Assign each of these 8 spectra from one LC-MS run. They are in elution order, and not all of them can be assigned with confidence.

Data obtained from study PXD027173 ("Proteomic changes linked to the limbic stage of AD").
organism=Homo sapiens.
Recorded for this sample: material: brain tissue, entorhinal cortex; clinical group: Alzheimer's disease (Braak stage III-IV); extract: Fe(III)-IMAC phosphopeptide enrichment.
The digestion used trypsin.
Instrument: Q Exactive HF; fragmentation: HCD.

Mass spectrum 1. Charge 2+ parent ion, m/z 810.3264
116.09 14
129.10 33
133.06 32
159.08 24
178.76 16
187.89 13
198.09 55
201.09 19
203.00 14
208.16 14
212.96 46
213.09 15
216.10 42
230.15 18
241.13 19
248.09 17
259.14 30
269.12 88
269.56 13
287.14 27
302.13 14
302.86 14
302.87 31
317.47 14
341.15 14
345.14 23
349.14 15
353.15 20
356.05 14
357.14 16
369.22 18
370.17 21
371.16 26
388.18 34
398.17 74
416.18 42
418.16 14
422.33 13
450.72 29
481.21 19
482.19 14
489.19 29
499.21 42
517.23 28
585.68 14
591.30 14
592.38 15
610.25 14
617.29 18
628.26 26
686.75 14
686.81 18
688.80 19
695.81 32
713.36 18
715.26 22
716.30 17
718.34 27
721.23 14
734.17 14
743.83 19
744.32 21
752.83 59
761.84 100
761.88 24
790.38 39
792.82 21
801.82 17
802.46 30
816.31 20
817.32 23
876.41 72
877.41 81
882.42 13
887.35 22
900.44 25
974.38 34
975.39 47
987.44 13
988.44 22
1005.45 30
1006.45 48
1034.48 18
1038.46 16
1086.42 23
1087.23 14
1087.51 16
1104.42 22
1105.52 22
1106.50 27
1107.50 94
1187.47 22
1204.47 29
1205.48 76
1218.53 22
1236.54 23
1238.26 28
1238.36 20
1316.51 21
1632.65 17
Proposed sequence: AGSAETESATKAS[+79.9663]TDN [90%]; alternatively AGSAETESATKAST[+79.9663]DN [5%]
Too few site-determining ions to place the modification firmly.
Precursor error: +1.4 ppm
Bond coverage: 11 of 15
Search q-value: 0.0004
Precursor neutral mass: 1618.638 Da
Matched peaks under the best match: 269.12 -> b4-H2O, 877.41 -> y9-H3PO4 isotope, 398.17 -> b5-H2O, 876.41 -> y9-H3PO4, 198.09 -> b3-H2O, 499.21 -> b6-H2O, 216.10 -> b3, 416.18 -> b5, 388.18 -> a5, 974.38 -> y9, 133.06 -> y1, 259.14 -> a4, 1005.45 -> y10-H3PO4, 1204.47 -> y11, 489.19 -> y5-H3PO4, 517.23 -> b6, 287.14 -> b4, 718.34 -> y7-H3PO4, 1106.50 -> y11-H3PO4, 628.26 -> b7-H2O, 345.14 -> internal GSAE, 887.35 -> y8, 715.26 -> y6, 816.31 -> y7, 617.29 -> y6-H3PO4, 248.09 -> y2, 349.14 -> y3, 302.13 -> internal AET, 418.16 -> y4-H3PO4

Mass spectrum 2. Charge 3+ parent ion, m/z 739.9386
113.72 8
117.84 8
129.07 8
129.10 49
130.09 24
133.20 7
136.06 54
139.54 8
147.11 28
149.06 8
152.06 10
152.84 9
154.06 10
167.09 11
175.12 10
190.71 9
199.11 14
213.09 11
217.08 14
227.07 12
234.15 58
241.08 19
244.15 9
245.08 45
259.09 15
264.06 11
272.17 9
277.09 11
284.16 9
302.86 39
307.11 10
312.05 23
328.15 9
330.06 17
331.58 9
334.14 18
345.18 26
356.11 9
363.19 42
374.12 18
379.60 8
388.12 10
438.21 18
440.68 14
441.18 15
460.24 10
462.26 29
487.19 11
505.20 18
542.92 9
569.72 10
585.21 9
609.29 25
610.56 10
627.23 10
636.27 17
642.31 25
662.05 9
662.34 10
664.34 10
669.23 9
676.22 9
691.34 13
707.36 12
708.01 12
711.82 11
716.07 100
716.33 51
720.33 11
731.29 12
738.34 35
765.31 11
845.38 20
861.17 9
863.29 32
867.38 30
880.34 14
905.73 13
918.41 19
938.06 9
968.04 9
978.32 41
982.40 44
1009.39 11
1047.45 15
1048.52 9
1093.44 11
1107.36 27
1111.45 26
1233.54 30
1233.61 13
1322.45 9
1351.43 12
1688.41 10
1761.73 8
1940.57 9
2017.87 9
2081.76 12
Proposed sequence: ATHQS[+79.9663]EEDEEDEEM[+15.9949]VESK [98%]
Precursor error: -0.0 ppm
Bond coverage: 12 of 17
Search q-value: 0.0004
Precursor neutral mass: 2216.794 Da
Matched peaks: 234.15 -> y2, 129.10 -> y1-H2O, 982.40 -> y8, 363.19 -> y3, 978.32 -> b8, 738.34 -> y6, 863.29 -> b7, 867.38 -> y7, 462.26 -> y4, 147.11 -> y1, 1107.36 -> b9, 345.18 -> y3-H2O, 1111.45 -> y9, 609.29 -> y5, 130.09 -> y1-NH3, 918.41 -> y8-CH4SO, 505.20 -> b9-H3PO4++, 438.21 -> b4, 374.12 -> internal EED, 636.27 -> b6-H3PO4, 441.18 -> b8-H3PO4++ isotope, 1047.45 -> y9-CH4SO, 440.68 -> b8-H3PO4++, 880.34 -> b8-H3PO4, 1351.43 -> b11, 765.31 -> b7-H3PO4, 1009.39 -> b9-H3PO4, 1093.44 -> y9-H2O, 720.33 -> y6-H2O, 627.23 -> b11-H3PO4++, 569.72 -> b10-H3PO4++, 676.22 -> b11++, 356.11 -> internal EED-H2O

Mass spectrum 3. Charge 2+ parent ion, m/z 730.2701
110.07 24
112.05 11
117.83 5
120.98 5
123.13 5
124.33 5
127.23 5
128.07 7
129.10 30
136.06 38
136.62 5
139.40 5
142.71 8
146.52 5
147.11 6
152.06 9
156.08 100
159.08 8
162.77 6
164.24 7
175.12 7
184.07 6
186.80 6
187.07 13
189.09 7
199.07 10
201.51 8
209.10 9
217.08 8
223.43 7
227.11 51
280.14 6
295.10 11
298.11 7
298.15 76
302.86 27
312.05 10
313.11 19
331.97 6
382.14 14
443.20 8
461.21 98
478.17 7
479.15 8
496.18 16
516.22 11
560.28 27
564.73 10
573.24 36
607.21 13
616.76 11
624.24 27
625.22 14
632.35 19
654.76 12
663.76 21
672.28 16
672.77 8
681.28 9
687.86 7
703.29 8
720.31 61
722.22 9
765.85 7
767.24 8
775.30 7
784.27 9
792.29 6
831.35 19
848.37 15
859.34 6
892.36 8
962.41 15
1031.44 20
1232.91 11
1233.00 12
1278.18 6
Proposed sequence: ESNS[+79.9663]NQC[+57.0215]VYAAH [99%]
Precursor error: +1.5 ppm
Bond coverage: 9 of 11
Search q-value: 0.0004
Precursor neutral mass: 1458.526 Da
Matched peaks: 156.08 -> y1, 461.21 -> y4, 298.15 -> y3, 720.31 -> y6, 227.11 -> y2, 573.24 -> y10-H3PO4++, 560.28 -> y5, 110.07 -> Imm-H, 1031.44 -> y9-H3PO4, 313.11 -> b3-H2O, 831.35 -> y7-NH3, 848.37 -> y7, 962.41 -> y8, 616.76 -> y11-H3PO4++, 516.22 -> y9-H3PO4++, 199.07 -> b2-H2O, 681.28 -> prec-H3PO4++, 209.10 -> y2-H2O, 722.22 -> b6-H2O, 217.08 -> b2, 443.20 -> y4-H2O, 189.09 -> a2, 280.14 -> y3-H2O

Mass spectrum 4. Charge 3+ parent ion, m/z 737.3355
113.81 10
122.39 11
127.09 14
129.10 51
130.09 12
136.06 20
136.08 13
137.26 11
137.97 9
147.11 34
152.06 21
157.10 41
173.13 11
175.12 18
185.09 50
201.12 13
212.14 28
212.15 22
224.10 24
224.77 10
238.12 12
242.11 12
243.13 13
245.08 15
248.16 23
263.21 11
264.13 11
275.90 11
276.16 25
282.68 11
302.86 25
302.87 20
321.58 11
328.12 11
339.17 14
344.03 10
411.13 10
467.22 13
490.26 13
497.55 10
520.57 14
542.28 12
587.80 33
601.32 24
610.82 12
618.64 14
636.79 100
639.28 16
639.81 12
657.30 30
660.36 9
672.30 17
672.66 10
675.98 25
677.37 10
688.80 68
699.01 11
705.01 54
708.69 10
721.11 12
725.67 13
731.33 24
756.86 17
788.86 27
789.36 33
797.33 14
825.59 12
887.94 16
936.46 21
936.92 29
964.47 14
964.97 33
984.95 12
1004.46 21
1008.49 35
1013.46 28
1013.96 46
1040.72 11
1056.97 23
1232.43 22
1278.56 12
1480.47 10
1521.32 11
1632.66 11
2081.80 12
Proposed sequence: PSGPPSATHTPFHQS[+79.9663]PVEEK [90%]
Precursor error: +0.3 ppm
Bond coverage: 8 of 19
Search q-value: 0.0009
Precursor neutral mass: 2208.985 Da
Matched peaks: 129.10 -> y1-H2O, 185.09 -> b2, 1013.96 -> y18++ isotope, 157.10 -> a2, 147.11 -> y1, 1013.46 -> y18++, 276.16 -> y2, 675.98 -> y18+++, 224.10 -> b3-H2O, 601.32 -> y5, 731.33 -> prec-H2O+++, 1056.97 -> y19++, 1004.46 -> y18-H2O++, 639.28 -> y10++, 339.17 -> b4, 964.47 -> y18-H3PO4++, 467.22 -> b10++, 130.09 -> y1-NH3, 242.11 -> b3, 984.95 -> y17++

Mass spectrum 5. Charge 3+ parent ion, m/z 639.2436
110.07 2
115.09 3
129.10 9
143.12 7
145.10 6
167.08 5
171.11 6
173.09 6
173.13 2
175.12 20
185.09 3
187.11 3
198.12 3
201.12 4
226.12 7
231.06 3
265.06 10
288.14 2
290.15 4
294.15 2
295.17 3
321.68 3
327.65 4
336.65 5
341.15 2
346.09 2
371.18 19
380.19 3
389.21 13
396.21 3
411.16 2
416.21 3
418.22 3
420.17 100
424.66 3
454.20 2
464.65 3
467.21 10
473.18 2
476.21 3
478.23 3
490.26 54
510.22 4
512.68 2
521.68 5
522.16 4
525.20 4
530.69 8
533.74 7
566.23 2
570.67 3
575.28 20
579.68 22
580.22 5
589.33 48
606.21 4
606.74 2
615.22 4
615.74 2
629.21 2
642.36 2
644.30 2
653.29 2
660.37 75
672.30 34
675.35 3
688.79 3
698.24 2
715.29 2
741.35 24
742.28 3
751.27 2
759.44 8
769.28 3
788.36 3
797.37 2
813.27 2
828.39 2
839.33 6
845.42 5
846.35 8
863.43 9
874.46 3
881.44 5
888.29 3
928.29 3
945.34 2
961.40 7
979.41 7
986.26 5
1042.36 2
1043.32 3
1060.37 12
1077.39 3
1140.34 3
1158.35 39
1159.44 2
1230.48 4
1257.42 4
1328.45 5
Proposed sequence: TSSKES[+79.9663]S[+79.9663]PIPS[+79.9663]PTSDR [25%]; alternatively T[+79.9663]SSKESS[+79.9663]PIPS[+79.9663]PTSDR [20%]; alternatively TS[+79.9663]SKESS[+79.9663]PIPS[+79.9663]PTSDR [20%]; alternatively TSS[+79.9663]KESS[+79.9663]PIPS[+79.9663]PTSDR [10%]
Too few site-determining ions to place the modification firmly.
Precursor neutral mass: 1914.709 Da
Matched peaks under the best match: 420.17 -> y7++, 741.35 -> y7-H3PO4, 175.12 -> y1, 575.28 -> y5, 371.18 -> y7-H3PO4++, 1060.37 -> b9-NH3, 530.69 -> b9-NH3++, 979.41 -> b9-H3PO4, 839.33 -> y7, 290.15 -> y2, 1077.39 -> b9, 769.28 -> b7-H3PO4, 742.28 -> y6, 478.23 -> y4, 644.30 -> y6-H3PO4, 411.16 -> y7-H2O++, 288.14 -> y5++

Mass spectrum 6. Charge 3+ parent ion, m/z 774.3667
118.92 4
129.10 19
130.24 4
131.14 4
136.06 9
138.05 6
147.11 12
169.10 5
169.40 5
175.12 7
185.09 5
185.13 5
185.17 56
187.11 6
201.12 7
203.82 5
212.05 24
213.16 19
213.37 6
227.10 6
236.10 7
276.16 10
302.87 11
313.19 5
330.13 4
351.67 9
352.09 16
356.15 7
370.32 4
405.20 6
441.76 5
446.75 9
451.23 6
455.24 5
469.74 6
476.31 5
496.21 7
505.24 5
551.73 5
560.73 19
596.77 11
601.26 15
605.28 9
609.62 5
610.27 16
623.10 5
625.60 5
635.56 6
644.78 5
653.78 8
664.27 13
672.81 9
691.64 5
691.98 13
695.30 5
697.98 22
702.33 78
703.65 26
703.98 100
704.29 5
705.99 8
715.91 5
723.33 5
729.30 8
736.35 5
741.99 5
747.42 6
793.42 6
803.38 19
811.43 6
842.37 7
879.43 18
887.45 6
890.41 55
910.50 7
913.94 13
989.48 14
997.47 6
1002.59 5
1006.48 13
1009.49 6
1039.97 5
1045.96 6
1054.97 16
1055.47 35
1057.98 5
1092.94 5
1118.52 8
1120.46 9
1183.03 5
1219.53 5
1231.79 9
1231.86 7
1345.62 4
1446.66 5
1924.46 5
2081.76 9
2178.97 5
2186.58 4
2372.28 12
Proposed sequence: IVPSS[+79.9663]PSKTPEEVSTPAEEEK [95%]
Precursor error: +2.6 ppm
Bond coverage: 13 of 20
Precursor neutral mass: 2320.078 Da
Matched peaks: 702.33 -> y6, 185.17 -> a2, 890.41 -> y8, 1055.47 -> y19++ isotope, 703.65 -> y19+++, 129.10 -> y1-H2O, 213.16 -> b2, 803.38 -> y7, 879.43 -> y16++, 352.09 -> internal PSS[+79.9663], 1054.97 -> y19++, 989.48 -> y9, 913.94 -> y17-H3PO4++, 664.27 -> internal PSS[+79.9663]PSK, 147.11 -> y1, 276.16 -> y2, 605.28 -> y5, 351.67 -> y6++, 672.81 -> y12++, 1118.52 -> y10, 356.15 -> internal PEE, 405.20 -> y3, 1045.96 -> y19-H2O++, 723.33 -> y13++, 313.19 -> internal PSK, 330.13 -> internal AEE

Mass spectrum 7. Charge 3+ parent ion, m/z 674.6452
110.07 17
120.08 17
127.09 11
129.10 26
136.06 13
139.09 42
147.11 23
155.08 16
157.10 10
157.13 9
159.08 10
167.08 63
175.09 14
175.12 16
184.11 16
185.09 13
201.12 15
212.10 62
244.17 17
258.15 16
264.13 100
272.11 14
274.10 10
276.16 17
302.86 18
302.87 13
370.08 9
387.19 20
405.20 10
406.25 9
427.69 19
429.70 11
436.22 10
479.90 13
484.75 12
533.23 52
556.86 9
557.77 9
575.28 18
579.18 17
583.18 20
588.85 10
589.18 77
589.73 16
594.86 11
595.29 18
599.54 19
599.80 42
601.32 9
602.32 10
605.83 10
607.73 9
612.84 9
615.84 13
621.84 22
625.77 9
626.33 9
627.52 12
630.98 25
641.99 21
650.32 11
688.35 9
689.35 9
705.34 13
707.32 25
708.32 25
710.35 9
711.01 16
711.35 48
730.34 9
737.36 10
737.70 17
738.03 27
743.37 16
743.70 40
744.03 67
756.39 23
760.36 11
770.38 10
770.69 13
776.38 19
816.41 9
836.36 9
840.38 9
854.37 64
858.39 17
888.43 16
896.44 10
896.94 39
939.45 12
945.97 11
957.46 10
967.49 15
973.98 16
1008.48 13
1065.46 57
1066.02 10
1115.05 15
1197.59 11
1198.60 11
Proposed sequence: ASIDAQSGAGVPNPSTSAS[+79.9663]PK [90%]; alternatively ASIDAQSGAGVPNPSTS[+79.9663]ASPK [5%]
Too few site-determining ions to place the modification firmly.
Precursor error: +1.7 ppm
Bond coverage: 8 of 20
Precursor neutral mass: 2020.914 Da
Matched peaks under the best match: 854.37 -> y8, 1065.46 -> y10, 533.23 -> y10++, 129.10 -> y1-H2O, 756.39 -> y8-H3PO4, 147.11 -> y1, 641.99 -> prec-H3PO4+++, 387.19 -> b4, 427.69 -> y8++, 858.39 -> b10, 244.17 -> y2, 967.49 -> y10-H3PO4, 939.45 -> b11-H2O, 157.10 -> y3-H3PO4++, 159.08 -> b2, 957.46 -> b11, 626.33 -> y14-H3PO4++, 836.36 -> y8-H2O, 730.34 -> b8, 840.38 -> b10-H2O

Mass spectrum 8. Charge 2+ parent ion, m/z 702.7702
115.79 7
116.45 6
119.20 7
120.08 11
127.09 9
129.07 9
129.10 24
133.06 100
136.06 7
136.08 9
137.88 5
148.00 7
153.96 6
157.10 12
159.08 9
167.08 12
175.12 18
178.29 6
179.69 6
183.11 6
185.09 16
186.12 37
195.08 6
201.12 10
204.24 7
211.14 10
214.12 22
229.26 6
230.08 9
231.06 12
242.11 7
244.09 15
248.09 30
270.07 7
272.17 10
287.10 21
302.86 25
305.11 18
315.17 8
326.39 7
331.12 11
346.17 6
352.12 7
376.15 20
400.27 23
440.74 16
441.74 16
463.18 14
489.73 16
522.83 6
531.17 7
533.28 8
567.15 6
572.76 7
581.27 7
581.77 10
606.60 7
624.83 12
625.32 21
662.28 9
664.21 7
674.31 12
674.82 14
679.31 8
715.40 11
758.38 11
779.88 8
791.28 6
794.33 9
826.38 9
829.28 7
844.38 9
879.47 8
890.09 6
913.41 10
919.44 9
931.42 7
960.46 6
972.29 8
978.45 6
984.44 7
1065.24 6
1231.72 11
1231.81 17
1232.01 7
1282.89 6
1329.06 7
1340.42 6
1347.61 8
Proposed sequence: NVTES[+79.9663]PSFSAGDN [95%]
Precursor error: +1.2 ppm
Bond coverage: 8 of 12
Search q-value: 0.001
Precursor neutral mass: 1403.526 Da
Matched peaks: 133.06 -> y1, 186.12 -> a2, 248.09 -> y2, 214.12 -> b2, 287.10 -> y3-H2O, 376.15 -> y4, 305.11 -> y3, 244.09 -> internal AGD, 463.18 -> y5, 231.06 -> y2-NH3, 120.08 -> Imm-F, 331.12 -> internal SAGD, 794.33 -> y8, 844.38 -> b8-H3PO4, 230.08 -> y2-H2O, 315.17 -> b3, 931.42 -> b9-H3PO4